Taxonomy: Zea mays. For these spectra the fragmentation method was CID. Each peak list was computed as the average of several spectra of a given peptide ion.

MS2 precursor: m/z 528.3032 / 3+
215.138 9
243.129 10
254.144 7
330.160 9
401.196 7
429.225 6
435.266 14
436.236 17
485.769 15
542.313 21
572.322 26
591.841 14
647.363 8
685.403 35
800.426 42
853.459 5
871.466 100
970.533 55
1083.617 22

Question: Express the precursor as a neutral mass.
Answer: 1581.888 Da, where the mass equals 3 times (m/z − 1.00728).

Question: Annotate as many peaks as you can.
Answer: internal LE-CO 215.138, internal LE 243.129, b3-H2O 254.144, internal SLE 330.160, b4 401.196, internal SLEV 429.225, y3 435.266, y7++ 436.236, y8++ 485.769, y9++ 542.313, y4 572.322, y10++ 591.841, y11-H2O++ 647.363, y5 685.403, y6 800.426, y7-H2O 853.459, y7 871.466, y8 970.533, y9 1083.617

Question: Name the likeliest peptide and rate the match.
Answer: ASLEVLVADLHFLR (0.99)